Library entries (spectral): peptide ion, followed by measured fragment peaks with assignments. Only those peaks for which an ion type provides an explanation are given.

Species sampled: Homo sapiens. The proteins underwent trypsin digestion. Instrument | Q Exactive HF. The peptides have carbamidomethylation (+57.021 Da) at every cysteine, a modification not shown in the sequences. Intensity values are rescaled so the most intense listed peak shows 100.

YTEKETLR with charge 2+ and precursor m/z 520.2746
(136.076 100.00%) <imm(Y)>
(175.119 39.40%) <y1>
(237.123 48.24%) <a2>
(240.135 18.92%) <EK-H2O internal>
(247.107 31.96%) <b2-H2O>
(258.144 15.08%) <EK internal>
(265.119 16.61%) <b2>
(288.201 5.43%) <y2>
(323.697 10.30%) <y5++>
(376.151 5.54%) <b3-H2O>
(379.214 24.01%) <y6-H2O++>
(388.219 5.86%) <y6++>
(389.251 21.47%) <y3>
(438.743 53.86%) <y7++>
(511.272 17.53%) <precursor-H2O++>
(518.294 67.97%) <y4>
(646.387 60.99%) <y5>
(775.429 75.10%) <y6>
(876.482 38.40%) <y7>
Confidence: confident, 99%

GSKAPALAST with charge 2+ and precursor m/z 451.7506
(102.056 11.89%) <y1-H2O>
(120.066 74.80%) <y1>
(189.087 100.00%) <y2-H2O>
(207.097 63.45%) <y2>
(240.134 10.86%) <APA internal>
(260.125 10.95%) <y3-H2O>
(282.182 39.56%) <PAL internal>
(326.183 12.34%) <b4-H2O>
(344.189 12.22%) <b4>
(353.217 40.35%) <APAL internal>
(512.283 49.31%) <b6>
(607.362 12.68%) <b7-H2O>
(625.367 66.16%) <b7>
(678.392 16.18%) <b8-H2O>
(696.408 22.28%) <b8>
Confidence: confident, 99%